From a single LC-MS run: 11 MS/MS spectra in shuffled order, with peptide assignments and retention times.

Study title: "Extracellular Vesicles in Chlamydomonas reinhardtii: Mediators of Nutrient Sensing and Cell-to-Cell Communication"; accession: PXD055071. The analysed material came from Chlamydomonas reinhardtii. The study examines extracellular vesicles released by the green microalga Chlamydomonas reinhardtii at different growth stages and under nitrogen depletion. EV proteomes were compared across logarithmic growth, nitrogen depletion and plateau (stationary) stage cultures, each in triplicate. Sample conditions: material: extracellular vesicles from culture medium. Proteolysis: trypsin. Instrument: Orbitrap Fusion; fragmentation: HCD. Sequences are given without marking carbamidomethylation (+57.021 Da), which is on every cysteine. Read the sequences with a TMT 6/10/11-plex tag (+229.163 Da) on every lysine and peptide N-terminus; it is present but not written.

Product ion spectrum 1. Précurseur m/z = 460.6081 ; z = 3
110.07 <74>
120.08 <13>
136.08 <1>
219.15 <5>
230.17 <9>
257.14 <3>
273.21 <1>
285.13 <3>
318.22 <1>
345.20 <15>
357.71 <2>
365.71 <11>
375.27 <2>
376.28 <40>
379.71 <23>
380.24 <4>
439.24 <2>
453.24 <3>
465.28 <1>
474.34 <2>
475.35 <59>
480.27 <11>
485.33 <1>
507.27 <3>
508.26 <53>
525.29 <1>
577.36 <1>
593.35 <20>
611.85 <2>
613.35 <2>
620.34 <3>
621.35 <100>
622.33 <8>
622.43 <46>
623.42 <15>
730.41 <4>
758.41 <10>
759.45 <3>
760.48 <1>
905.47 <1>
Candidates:
#1 DYLHFVK 99%
Matched peaks: 376.28: y1, 475.35: y2, 345.20: b1, 508.26: b2, 621.35: b3, 758.41: b4, 379.71: b4^2, 905.47: b5, 453.24: b5^2, 480.27: a2, 593.35: a3, 730.41: a4, 257.14: HF-CO internal, 285.13: HF internal, 110.07: Imm-H, 120.08: Imm-F, 136.08: Imm-Y, 230.17: intact tag
Recorded at 22.8 min

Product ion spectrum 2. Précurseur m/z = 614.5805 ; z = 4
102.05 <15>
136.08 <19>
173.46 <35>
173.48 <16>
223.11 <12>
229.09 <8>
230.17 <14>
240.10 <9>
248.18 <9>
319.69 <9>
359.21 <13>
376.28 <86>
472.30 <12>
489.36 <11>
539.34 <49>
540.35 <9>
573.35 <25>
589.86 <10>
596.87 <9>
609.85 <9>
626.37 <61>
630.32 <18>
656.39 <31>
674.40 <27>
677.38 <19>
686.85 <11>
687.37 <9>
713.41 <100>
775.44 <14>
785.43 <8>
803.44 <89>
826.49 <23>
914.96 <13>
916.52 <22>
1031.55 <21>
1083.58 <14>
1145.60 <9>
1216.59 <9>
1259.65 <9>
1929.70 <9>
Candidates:
#1 ELTTEIDNNIEQISSYK 99%
Matched peaks: 376.28: y1, 539.34: y2, 626.37: y3, 713.41: y4, 826.49: y5, 1083.58: y7, 359.21: b1, 472.30: b2, 573.35: b3, 674.40: b4, 803.44: b5, 916.52: b6, 1031.55: b7, 1145.60: b8, 1259.65: b9, 656.39: b4-H2O, 785.43: b5-H2O, 775.44: a5, 229.09: NN internal, 102.05: Imm-E, 136.08: Imm-Y, 230.17: intact tag
Recorded at 32.0 min

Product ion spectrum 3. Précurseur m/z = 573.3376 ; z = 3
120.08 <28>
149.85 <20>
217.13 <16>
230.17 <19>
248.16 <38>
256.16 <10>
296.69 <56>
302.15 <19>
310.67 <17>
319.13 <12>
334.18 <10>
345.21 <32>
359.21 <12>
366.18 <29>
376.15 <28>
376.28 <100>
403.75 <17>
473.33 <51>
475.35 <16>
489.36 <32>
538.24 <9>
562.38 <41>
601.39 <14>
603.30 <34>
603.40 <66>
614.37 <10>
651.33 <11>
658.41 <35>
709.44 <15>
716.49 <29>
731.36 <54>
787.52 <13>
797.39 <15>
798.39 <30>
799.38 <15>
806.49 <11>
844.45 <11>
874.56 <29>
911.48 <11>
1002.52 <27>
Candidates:
#1 EPM(ox)QLSAINIK 99%
Matched peaks: 376.28: y1, 489.36: y2, 603.40: y3, 716.49: y4, 787.52: y5, 874.56: y6, 359.21: b1, 603.30: b3, 731.36: b4, 844.45: b5, 1002.52: b7, 230.17: intact tag
Recorded at 24.0 min

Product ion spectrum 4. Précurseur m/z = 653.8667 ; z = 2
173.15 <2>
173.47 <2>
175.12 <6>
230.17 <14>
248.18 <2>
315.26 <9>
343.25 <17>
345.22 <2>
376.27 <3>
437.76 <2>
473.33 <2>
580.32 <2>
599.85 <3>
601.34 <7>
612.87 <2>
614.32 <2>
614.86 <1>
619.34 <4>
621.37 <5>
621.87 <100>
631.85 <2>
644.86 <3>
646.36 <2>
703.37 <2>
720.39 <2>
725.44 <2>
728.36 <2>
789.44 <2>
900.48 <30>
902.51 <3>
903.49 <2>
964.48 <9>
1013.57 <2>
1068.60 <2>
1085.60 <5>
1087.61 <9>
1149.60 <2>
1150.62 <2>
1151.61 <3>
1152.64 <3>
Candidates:
#1 LPM(ox)TTITER 99%
Matched peaks: 175.12: y1, 619.34: y5, 720.39: y6, 964.48: y8, 343.25: b1, 789.44: b5, 703.37: y6-NH3, 900.48: y8-CH4SO, 725.44: b5-CH4SO, 315.26: a1, 621.87: precursor-CH4SO^2, 644.86: precursor-H2O^2, 230.17: intact tag
Recorded at 16.7 min

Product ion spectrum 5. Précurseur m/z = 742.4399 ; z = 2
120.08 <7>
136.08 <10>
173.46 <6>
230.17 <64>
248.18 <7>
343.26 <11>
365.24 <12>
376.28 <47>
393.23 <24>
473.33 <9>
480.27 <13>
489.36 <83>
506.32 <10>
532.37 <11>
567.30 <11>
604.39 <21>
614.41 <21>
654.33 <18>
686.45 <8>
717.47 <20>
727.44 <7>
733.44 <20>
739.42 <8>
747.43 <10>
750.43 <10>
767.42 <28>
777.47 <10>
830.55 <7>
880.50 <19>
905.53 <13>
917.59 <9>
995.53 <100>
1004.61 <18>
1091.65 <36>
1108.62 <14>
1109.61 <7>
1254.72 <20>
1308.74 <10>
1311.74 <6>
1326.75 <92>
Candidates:
#1 YSSSLLDLK 99%
Matched peaks: 376.28: y1, 489.36: y2, 604.39: y3, 717.47: y4, 830.55: y5, 917.59: y6, 1004.61: y7, 1091.65: y8, 393.23: b1, 480.27: b2, 567.30: b3, 654.33: b4, 767.42: b5, 880.50: b6, 995.53: b7, 1108.62: b8, 365.24: a1, 739.42: a5, 733.44: precursor-H2O^2, 136.08: Imm-Y, 230.17: intact tag
Recorded at 27.4 min

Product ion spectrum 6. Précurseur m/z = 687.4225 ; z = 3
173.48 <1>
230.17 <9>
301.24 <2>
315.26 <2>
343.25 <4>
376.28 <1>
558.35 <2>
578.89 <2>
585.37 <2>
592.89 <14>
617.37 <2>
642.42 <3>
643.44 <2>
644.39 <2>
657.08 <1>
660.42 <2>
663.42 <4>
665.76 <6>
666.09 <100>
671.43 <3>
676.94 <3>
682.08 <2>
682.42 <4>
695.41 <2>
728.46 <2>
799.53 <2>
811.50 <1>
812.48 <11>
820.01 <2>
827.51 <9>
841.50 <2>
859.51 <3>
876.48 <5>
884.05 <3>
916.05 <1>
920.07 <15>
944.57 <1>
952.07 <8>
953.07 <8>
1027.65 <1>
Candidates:
#1 ITNIGVKPAGGAM(ox)K 99%
Matched peaks: 376.28: y1, 876.48: y7, 617.37: y8^2, 695.41: y10^2, 859.51: y13^2, 343.25: b1, 558.35: b3, 671.43: b4, 728.46: b5, 827.51: b6, 592.89: b7^2, 676.94: b9^2, 644.39: y5-CH4SO, 812.48: y7-CH4SO, 585.37: y8-CH4SO^2, 663.42: y10-CH4SO^2, 315.26: a1, 643.44: a4, 799.53: a6, 666.09: precursor-CH4SO^3, 230.17: intact tag
Recorded at 20.2 min

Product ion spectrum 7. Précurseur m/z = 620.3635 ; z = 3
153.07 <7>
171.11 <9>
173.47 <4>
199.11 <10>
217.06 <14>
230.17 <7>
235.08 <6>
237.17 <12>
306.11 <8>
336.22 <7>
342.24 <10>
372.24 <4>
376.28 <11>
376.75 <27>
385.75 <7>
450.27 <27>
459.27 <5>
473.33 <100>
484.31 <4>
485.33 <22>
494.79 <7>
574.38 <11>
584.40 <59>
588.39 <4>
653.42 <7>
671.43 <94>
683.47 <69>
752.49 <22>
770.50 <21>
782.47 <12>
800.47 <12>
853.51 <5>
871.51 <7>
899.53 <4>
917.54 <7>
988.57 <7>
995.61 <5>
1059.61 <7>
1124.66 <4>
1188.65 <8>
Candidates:
#1 AALVVSM(ox)AAEPTPK 99%
Matched peaks: 376.28: y1, 473.33: y2, 237.17: y2^2, 574.38: y3, 671.43: y4, 336.22: y4^2, 800.47: y5, 871.51: y6, 372.24: b2, 485.33: b3, 584.40: b4, 683.47: b5, 770.50: b6, 917.54: b7, 988.57: b8, 1059.61: b9, 1188.65: b10, 653.42: y4-H2O, 782.47: y5-H2O, 752.49: b6-H2O, 899.53: b7-H2O, 995.61: b9-CH4SO, 1124.66: b10-CH4SO, 171.11: PT-CO internal, 199.11: PT internal, 217.06: SM(ox)-H2O internal, 235.08: SM(ox) internal, 306.11: SM(ox)A internal, 230.17: intact tag
Recorded at 21.6 min

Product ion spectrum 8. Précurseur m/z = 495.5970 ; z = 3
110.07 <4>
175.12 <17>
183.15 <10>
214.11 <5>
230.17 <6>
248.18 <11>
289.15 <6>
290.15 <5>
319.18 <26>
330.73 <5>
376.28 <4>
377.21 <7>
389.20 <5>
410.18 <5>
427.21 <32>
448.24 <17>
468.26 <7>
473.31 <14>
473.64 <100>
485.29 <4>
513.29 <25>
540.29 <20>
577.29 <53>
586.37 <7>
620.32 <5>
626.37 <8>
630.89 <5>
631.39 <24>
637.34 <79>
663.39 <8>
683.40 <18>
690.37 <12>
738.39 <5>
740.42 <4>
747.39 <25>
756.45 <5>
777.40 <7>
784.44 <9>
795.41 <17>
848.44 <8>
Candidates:
#1 M(ox)AEIGTPIHDR 99%
Matched peaks: 175.12: y1, 290.15: y2, 427.21: y3, 214.11: y3^2, 540.29: y4, 637.34: y5, 319.18: y5^2, 738.39: y6, 795.41: y7, 377.21: b1, 448.24: b2, 577.29: b3, 690.37: b4, 747.39: b5, 848.44: b6, 410.18: y3-NH3, 620.32: y5-NH3, 777.40: y7-H2O, 389.20: y7-H2O^2, 513.29: b3-CH4SO, 626.37: b4-CH4SO, 683.40: b5-CH4SO, 784.44: b6-CH4SO, 110.07: Imm-H, 230.17: intact tag
Recorded at 10.7 min

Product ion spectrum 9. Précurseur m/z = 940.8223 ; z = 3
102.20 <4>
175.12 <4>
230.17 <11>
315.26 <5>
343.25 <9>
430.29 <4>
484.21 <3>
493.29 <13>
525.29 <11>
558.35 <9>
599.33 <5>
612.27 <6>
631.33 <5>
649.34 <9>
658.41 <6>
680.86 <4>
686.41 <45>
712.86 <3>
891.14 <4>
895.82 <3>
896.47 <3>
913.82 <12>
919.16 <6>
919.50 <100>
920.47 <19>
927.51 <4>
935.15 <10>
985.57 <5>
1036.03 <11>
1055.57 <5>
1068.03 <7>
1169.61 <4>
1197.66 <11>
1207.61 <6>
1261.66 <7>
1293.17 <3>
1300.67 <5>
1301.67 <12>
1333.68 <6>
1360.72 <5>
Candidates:
#1 ISGAQPGSGANQVYPDKQNM(ox)QR 99%
Matched peaks: 175.12: y1, 525.29: y6^2, 1261.66: y8, 631.33: y8^2, 712.86: y9^2, 1068.03: y17^2, 343.25: b1, 430.29: b2, 558.35: b4, 686.41: b5, 927.51: b8, 1055.57: b10, 1169.61: b11, 985.57: y6-CH4SO, 493.29: y6-CH4SO^2, 1197.66: y8-CH4SO, 599.33: y8-CH4SO^2, 1360.72: y9-CH4SO, 680.86: y9-CH4SO^2, 1036.03: y17-CH4SO^2, 315.26: a1, 658.41: a5, 919.50: precursor-CH4SO^3, 935.15: precursor-NH3^3, 230.17: intact tag
Recorded at 14.1 min

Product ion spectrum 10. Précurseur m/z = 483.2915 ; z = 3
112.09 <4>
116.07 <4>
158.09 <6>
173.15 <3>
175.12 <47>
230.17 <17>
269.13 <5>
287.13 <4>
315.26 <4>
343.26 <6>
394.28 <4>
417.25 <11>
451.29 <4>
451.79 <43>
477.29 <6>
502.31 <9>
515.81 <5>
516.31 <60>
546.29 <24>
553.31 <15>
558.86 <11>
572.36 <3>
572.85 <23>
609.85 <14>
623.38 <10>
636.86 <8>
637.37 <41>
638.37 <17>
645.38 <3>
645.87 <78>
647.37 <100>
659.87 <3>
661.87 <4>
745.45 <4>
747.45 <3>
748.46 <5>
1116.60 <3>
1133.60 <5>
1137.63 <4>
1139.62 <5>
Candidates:
#1 LSKDEIER 99%
Matched peaks: 175.12: y1, 417.25: y3, 546.29: y4, 553.31: y7^2, 343.26: b1, 394.28: b3^2, 451.79: b4^2, 516.31: b5^2, 572.85: b6^2, 637.37: b7^2, 158.09: y1-NH3, 287.13: y2-NH3, 315.26: a1, 477.29: precursor-H2O^3, 112.09: Imm-R-NH3, 230.17: intact tag
Recorded at 13.7 min

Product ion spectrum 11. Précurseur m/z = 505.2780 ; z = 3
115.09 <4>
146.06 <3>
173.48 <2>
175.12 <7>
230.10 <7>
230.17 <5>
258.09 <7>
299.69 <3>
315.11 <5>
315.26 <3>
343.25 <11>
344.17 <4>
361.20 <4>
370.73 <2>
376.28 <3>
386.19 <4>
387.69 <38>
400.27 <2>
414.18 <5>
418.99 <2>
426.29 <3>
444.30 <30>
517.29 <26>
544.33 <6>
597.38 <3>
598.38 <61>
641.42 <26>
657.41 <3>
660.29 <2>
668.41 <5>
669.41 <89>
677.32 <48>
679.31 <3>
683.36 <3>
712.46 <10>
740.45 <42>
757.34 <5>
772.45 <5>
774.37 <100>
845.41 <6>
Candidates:
#1 LTPGAAPCGVWR 99%
Matched peaks: 175.12: y1, 361.20: y2, 517.29: y4, 677.32: y5, 774.37: y6, 387.69: y6^2, 845.41: y7, 343.25: b1, 444.30: b2, 598.38: b4, 669.41: b5, 740.45: b6, 344.17: y2-NH3, 757.34: y6-NH3, 426.29: b2-H2O, 315.26: a1, 641.42: a5, 712.46: a6, 230.10: PC-CO internal, 258.09: PC internal, 315.11: PCG internal, 414.18: PCGV internal, 230.17: intact tag
Recorded at 22.4 min